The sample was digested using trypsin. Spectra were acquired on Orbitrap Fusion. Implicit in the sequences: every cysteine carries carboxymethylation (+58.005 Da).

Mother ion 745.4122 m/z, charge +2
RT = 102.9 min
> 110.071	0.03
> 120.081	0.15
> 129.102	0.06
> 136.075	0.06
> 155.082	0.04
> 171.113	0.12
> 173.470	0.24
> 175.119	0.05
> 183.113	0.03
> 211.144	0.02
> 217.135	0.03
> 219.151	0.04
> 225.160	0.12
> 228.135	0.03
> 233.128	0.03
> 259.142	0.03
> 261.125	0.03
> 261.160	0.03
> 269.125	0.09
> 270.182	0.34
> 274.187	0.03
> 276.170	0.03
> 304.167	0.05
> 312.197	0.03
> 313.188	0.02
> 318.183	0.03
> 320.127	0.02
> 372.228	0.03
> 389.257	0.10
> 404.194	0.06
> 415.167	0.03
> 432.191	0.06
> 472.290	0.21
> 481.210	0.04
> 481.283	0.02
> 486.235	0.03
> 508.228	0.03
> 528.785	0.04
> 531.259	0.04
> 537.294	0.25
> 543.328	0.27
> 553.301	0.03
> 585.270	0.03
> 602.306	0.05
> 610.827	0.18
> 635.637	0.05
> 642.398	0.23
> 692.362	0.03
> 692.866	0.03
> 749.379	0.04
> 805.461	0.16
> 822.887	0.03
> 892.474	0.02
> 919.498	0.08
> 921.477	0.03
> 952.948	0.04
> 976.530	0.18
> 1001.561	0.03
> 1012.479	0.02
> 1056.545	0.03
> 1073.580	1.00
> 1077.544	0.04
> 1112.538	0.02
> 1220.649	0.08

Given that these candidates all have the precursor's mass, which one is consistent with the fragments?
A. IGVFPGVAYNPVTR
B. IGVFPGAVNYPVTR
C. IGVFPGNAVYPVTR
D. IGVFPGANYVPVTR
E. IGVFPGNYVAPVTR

E, sequence IGVFPGNYVAPVTR. Compare the matched b and y ions: 11 for A, 11 for B, 12 for C, 11 for D and 14 for E.

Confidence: 99%
What each peak is:
  120.081 immonium F
  136.075 immonium Y
  155.082 int(PG)
  171.113 b_2
  175.119 y_1
  259.142 y_2-NH3
  269.125 int(PGN)
  270.182 b_3
  276.170 y_2
  304.167 int(GVF)
  432.191 int(PGNY)
  472.290 y_4
  528.785 y_10-NH3++
  531.259 int(PGNYV)
  537.294 y_10++
  543.328 y_5
  610.827 y_11++
  642.398 y_6
  805.461 y_7
  919.498 y_8
  976.530 y_9
  1056.545 y_10-NH3
  1073.580 y_10
  1220.649 y_11